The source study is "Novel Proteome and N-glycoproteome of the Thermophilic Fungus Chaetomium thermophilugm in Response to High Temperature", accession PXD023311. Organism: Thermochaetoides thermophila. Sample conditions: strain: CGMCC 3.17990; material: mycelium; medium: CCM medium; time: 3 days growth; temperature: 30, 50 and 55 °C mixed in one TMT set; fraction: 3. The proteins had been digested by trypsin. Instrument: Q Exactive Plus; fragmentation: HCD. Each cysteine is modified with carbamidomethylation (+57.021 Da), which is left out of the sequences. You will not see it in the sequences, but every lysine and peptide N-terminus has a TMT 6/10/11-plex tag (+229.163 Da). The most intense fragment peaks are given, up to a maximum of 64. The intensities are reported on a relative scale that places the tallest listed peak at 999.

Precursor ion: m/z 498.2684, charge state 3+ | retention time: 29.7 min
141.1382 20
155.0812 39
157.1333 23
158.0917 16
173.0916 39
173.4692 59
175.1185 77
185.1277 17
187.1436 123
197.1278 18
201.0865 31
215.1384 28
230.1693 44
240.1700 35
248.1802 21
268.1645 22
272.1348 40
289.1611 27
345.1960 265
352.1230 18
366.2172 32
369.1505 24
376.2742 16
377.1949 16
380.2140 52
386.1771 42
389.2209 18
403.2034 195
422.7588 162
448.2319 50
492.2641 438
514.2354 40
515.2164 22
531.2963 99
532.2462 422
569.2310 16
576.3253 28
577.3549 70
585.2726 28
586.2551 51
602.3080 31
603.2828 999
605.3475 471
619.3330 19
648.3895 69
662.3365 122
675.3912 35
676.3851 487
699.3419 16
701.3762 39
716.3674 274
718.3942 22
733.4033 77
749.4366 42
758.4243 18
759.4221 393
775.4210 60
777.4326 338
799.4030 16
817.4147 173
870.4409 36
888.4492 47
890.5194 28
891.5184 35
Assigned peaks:
175.1185: y1
289.1611: y2
403.2034: y3
532.2462: y4
603.2828: y5
716.3674: y6
817.4147: y7
888.4492: y8
345.1960: b1
492.2641: b2
605.3475: b3
676.3851: b4
777.4326: b5
890.5194: b6
158.0917: y1-NH3
272.1348: y2-NH3
386.1771: y3-NH3
514.2354: y4-H2O
515.2164: y4-NH3
585.2726: y5-H2O
586.2551: y5-NH3
699.3419: y6-NH3
799.4030: y7-H2O
870.4409: y8-H2O
759.4221: b5-H2O
577.3549: a3
648.3895: a4
749.4366: a5
155.0812: AT-H2O internal
157.1333: LA-CO internal
173.0916: AT internal
185.1277: LA internal
187.1436: TL-CO internal
197.1278: TL-H2O internal
201.0865: AE internal
215.1384: TL internal
230.1693: tag ion
Hits:
1. N[Deamidated]FLATLAENNR - 0.99
Formula: C62[13C]4H106N17[15N]O21; Monoisotopic mass: 1491.7884 Da; Intensity explained: 83%; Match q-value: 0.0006; Protein match: ATP synthase subunit 5, mitochondrial (CTHT_0005850, G0RY90); Protein positions: 117-127; Protein's organism: Chaetomium thermophilum; Order not fixed by the main ion series: none